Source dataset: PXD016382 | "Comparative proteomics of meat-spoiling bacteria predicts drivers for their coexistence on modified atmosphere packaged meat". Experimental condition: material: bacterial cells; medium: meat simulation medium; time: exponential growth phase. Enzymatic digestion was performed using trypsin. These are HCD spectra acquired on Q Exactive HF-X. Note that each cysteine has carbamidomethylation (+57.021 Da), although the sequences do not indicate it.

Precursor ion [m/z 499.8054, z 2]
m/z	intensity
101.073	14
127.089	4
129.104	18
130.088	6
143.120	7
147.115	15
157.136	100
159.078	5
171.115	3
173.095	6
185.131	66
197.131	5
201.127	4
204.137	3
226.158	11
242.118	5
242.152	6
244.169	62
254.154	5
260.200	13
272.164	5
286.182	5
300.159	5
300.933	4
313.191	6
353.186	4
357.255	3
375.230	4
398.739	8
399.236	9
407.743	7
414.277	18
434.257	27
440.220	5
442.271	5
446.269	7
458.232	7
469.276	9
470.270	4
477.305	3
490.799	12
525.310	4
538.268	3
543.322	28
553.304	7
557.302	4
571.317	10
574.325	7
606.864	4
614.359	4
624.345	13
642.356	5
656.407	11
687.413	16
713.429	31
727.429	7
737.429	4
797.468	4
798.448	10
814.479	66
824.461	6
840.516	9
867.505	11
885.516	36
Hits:
#1 IATGLEGLPK - 0.99
Modifications: none
Elemental formula: C45H79N11O14
Calculated monoisotopic mass: 997.5808 Da
Explained intensity: 74%
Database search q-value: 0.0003
What each peak is:
101.073	14	unassigned
127.089	4	unassigned
129.104	18	y1-18
130.088	6	y1-17
143.120	7	int GL-28
147.115	15	y1
157.136	100	a2
159.078	5	int TG
171.115	3	int GL
173.095	6	int AT
185.131	66	b2
197.131	5	unassigned
201.127	4	unassigned
204.137	3	unassigned
226.158	11	y2-18
242.118	5	unassigned
242.152	6	unassigned
244.169	62	y2
254.154	5	unassigned
260.200	13	unassigned
272.164	5	y5^2
286.182	5	b3
300.159	5	int GLE
300.933	4	unassigned
313.191	6	unassigned
353.186	4	unassigned
357.255	3	y3
375.230	4	unassigned
398.739	8	y8-18^2
399.236	9	unassigned
407.743	7	y8^2
414.277	18	y4
434.257	27	y9-18^2
440.220	5	unassigned
442.271	5	unassigned
446.269	7	unassigned
458.232	7	unassigned
469.276	9	unassigned
470.270	4	unassigned
477.305	3	unassigned
490.799	12	precursor-18^2
525.310	4	y5-18
538.268	3	unassigned
543.322	28	y5
553.304	7	unassigned
557.302	4	unassigned
571.317	10	unassigned
574.325	7	unassigned
606.864	4	unassigned
614.359	4	a7
624.345	13	b7-18
642.356	5	b7
656.407	11	y6
687.413	16	unassigned
713.429	31	y7
727.429	7	unassigned
737.429	4	b8-18
797.468	4	unassigned
798.448	10	unassigned
814.479	66	y8
824.461	6	unassigned
840.516	9	unassigned
867.505	11	y9-18
885.516	36	y9
Probable co-eluting peptide: ALQLQADLK (2+, m/z 500.30): y2 260.200; b3 313.191; y3 375.230; y4 446.269; y5 574.325; y6 687.413